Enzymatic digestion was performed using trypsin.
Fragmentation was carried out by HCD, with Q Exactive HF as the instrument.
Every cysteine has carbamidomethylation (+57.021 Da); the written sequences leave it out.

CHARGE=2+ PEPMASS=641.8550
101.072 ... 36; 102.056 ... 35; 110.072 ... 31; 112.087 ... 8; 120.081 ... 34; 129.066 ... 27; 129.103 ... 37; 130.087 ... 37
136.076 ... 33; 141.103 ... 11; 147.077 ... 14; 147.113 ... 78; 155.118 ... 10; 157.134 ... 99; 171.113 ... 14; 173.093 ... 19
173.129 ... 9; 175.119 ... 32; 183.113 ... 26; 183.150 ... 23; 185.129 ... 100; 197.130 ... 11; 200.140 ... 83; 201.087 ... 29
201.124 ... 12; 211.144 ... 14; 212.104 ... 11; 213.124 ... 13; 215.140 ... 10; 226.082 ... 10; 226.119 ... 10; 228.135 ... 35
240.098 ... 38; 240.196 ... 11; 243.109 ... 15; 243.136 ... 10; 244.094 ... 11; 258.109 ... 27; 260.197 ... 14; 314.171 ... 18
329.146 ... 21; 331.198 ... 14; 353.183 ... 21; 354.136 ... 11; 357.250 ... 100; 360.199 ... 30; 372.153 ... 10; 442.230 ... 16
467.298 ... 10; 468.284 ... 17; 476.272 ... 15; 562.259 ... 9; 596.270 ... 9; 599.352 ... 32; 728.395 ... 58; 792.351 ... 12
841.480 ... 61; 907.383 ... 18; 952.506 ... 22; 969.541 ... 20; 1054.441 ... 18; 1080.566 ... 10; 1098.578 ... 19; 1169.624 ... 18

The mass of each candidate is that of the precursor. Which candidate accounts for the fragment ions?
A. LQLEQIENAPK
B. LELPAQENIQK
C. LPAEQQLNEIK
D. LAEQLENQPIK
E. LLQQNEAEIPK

Answer D: LAEQLENQPIK.

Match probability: 99%
Peak annotations: 101.07 (imm Q) | 102.06 (imm E) | 129.10 (y1-H2O) | 130.09 (y1-NH3) | 147.11 (y1) | 157.13 (a2) | 173.09 (AE-CO internal) | 183.15 (PI-CO internal) | 185.13 (b2) | 201.09 (AE internal) | 211.14 (PI internal) | 215.14 (LE-CO internal) | 226.08 (EN-H2O internal) | 226.12 (QP internal) | 240.10 (EQ-H2O internal) | 243.11 (NQ internal) | 243.14 (LE internal) | 244.09 (EN internal) | 258.11 (EQ internal) | 260.20 (y2) | 314.17 (b3) | 329.15 (AEQ internal) | 357.25 (y3) | 372.15 (ENQ internal) | 442.23 (b4) | 467.30 (y4-H2O) | 468.28 (y4-NH3) | 476.27 (y8-H2O^2+) | 599.35 (y5) | 728.40 (y6) | 841.48 (y7) | 952.51 (y8-NH3) | 969.54 (y8) | 1080.57 (y9-H2O) | 1098.58 (y9) | 1169.62 (y10)